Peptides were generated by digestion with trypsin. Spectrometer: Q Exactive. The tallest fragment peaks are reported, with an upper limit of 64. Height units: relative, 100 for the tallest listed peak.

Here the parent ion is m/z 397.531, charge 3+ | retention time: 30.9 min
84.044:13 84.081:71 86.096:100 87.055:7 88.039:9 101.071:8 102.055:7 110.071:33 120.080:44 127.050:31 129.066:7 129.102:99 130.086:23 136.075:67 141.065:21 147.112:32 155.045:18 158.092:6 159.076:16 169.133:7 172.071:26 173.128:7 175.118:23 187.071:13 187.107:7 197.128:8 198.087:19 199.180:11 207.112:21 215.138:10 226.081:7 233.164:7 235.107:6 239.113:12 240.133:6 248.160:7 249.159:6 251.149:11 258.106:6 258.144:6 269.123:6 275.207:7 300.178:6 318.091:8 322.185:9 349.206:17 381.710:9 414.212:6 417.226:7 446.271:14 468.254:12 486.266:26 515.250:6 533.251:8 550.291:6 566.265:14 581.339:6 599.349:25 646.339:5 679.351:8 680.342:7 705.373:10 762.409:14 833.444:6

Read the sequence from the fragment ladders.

The neutral mass is 1189.571 Da for the 3+ precursor at m/z 397.531.

We read the y series from the C-terminus, starting from water plus a proton (19.018):
y1 147.112: +128.094 = K
y2 248.160: +101.048 = T
y3 349.206: +101.046 = T
y4 486.266: +137.060 = H
y5 599.349: +113.083 = L/I
y6 762.409: +163.060 = Y
y7 833.444: +71.035 = A
The gap from the last y ion to the whole peptide (MH+) is 357.13, which corresponds to a stretch that the mass alone does not identify

Together the steps give (357.13 Da)AYLHTTK, with each open stretch written as its mass. L stands for leucine or isoleucine, which have the same mass.

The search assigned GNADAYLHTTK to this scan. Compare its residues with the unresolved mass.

Gap 357.13 -> GNAD (357.128)
Peptide mass: 1189.573 Da (calculated).

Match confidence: 0.99
Assigned peaks: 86.096 = immonium L/I | 129.102 = y1-H2O | 84.081 = immonium K-NH3 | 136.075 = immonium Y | 110.071 = immonium H | 147.112 = y1 | 486.266 = y4 | 172.071 = b2 | 599.349 = y5 | 130.086 = y1-NH3 | 207.112 = AY-CO internal | 155.045 = b2-NH3 | 349.206 = y3 | 159.076 = AD-CO internal | 762.409 = y6 | 187.071 = AD internal | 468.254 = y4-H2O | 239.113 = HT internal | 251.149 = LH internal | 381.710 = y6++ | 88.039 = immonium D | 226.081 = b3-NH3 | 248.160 = y2 | 417.226 = y7++ | 87.055 = immonium N | 235.107 = AY internal | 414.212 = YLH internal | 833.444 = y7 | 581.339 = y5-H2O | 300.178 = y5++ | 258.106 = ADA internal